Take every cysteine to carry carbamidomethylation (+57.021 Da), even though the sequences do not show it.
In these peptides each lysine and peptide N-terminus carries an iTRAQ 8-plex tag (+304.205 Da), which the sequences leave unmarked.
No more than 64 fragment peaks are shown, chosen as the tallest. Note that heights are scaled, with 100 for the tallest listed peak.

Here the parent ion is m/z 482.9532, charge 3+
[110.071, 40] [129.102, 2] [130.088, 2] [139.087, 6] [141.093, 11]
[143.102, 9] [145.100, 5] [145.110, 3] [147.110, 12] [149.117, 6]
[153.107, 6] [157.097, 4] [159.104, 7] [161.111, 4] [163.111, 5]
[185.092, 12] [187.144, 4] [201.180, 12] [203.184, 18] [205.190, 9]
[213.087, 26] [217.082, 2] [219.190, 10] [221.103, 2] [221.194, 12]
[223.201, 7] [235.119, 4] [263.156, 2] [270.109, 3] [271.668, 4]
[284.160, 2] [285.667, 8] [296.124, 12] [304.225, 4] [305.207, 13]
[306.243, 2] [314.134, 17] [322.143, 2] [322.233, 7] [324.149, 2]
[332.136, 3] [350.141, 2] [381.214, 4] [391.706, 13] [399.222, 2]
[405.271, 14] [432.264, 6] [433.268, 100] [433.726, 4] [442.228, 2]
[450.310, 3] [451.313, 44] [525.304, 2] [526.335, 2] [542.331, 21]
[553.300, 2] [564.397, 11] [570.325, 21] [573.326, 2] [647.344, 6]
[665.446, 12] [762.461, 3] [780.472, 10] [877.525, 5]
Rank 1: QHPDTLK
Posterior probability: 50%
Other candidates: QHPDTIK, probability 50%
Leucine and isoleucine cannot be told apart here.
What each peak is, taking the likeliest candidate: H immonium at 110.071; internal-PD-CO at 185.092; internal-PD at 213.087; internal-DT at 217.082; internal-HP at 235.119; b2++ at 285.667; internal-PDT-H2O at 296.124; internal-PDT at 314.134; internal-HPD at 350.141; b4++ at 391.706; a1 at 405.271; b1 at 433.268; b5++ at 442.228; y1 at 451.313; a2 at 542.331; b2-NH3 at 553.300; y2 at 564.397; b2 at 570.325; y3 at 665.446; y4-H2O at 762.461; y4 at 780.472; y5 at 877.525

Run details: Biological source: Sus scrofa domesticus. The sample: run type: fraction series; strain: Duroc x Landrace x Large White crossbred; material: longissimus dorsi skeletal muscle; multiplexed diets: control (1.31% lysine), lysine deficiency (0.83% lysine), lysine rescue, pooled reference; fraction: 8. Peptides were produced with trypsin as the protease. MS2 spectra: HCD, acquired on Orbitrap Fusion.